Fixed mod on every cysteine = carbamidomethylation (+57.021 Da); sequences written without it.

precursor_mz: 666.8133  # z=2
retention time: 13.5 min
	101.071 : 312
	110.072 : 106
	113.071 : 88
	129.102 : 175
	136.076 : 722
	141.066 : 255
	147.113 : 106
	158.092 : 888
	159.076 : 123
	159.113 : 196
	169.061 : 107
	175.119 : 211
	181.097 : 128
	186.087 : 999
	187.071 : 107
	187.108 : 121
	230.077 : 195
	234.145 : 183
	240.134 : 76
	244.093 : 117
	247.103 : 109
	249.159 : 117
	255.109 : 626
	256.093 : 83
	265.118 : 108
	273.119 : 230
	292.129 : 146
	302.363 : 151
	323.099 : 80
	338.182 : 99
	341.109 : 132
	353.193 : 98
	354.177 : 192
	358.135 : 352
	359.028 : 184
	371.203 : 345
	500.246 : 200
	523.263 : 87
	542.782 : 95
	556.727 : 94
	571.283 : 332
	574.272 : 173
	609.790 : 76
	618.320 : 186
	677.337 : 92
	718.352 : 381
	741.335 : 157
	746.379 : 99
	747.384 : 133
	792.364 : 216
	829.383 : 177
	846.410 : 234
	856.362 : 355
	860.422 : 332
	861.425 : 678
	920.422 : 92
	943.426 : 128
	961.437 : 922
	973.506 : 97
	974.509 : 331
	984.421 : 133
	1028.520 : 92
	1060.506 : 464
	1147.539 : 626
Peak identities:
147.11	y1
234.15	y2
371.20	y3
500.25	y4
571.28	y5
718.35	y6
846.41	y7
961.44	y8
1060.51	y9
1147.54	y10
574.27	y10 2+
609.79	y11 2+
186.09	b2
273.12	b3
129.10	y1-H2O
353.19	y3-H2O
829.38	y7-NH3
943.43	y8-H2O
169.06	b2-NH3
255.11	b3-H2O
256.09	b3-NH3
354.18	b4-H2O
158.09	a2
141.07	int. AS-H2O
159.08	int. AS
159.11	int. SV-CO
187.11	int. SV
244.09	int. DQ
101.07	immonium Q
110.07	immonium H
Best match: NASVDQFAEHSK, secure, 99%
PTMs: none | Chemical formula: C56H85N17O21 | Theoretical neutral mass: 1331.6106 Da | Precursor mass error: +1.1 ppm | Matched intensity: 59% | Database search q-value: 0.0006 | Precursor neutral mass: 1331.612 Da | Order not fixed by the main ion series: none

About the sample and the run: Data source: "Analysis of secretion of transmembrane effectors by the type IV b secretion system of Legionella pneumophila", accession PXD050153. Organism of origin: Legionella pneumophila. The digest was prepared with trypsin. Run on Q Exactive, fragmented with HCD.